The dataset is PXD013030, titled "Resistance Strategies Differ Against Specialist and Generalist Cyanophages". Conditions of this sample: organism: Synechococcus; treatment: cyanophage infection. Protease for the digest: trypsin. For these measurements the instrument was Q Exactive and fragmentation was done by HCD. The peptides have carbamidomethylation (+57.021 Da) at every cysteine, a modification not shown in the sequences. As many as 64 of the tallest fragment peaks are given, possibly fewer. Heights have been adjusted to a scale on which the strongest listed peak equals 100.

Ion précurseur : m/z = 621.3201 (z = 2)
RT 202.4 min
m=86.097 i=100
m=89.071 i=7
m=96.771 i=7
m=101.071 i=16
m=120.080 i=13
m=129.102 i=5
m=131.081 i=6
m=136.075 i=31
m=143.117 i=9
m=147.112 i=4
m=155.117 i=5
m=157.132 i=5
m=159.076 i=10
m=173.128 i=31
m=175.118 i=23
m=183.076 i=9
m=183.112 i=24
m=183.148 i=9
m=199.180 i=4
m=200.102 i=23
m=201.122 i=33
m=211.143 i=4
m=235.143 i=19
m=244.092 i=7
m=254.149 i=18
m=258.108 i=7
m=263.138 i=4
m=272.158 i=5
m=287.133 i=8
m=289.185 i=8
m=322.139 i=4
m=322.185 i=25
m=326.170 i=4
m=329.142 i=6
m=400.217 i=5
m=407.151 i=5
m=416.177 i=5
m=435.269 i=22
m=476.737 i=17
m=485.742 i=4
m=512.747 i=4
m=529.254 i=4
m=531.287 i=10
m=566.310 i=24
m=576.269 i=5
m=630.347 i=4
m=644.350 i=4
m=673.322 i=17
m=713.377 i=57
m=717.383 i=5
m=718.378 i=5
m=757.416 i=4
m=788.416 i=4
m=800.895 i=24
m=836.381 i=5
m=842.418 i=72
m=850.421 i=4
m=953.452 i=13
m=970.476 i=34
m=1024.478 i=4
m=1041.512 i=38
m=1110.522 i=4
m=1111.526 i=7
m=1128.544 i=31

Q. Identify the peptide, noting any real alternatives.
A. LSAQEFMIFR
Chance of being right: 0.99

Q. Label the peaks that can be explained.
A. 175.118 (y1), 322.185 (y2), 435.269 (y3), 566.310 (y4), 713.377 (y5), 842.418 (y6), 970.476 (y7), 485.742 (y7 2+), 1041.512 (y8), 1128.544 (y9), 201.122 (b2), 272.158 (b3), 400.217 (b4), 529.254 (b5), 953.452 (y7-NH3), 476.737 (y7-H2O 2+), 1024.478 (y8-NH3), 512.747 (y8-NH3 2+), 1111.526 (y9-NH3), 183.112 (b2-H2O), 254.149 (b3-H2O), 173.128 (a2), 131.081 (SA-CO internal), 159.076 (SA internal), 200.102 (AQ internal), 258.108 (QE internal), 287.133 (SAQ internal), 329.142 (AQE internal), 416.177 (SAQE internal), 86.097 (imm(L/I)), 101.071 (imm(Q)), 120.080 (imm(F))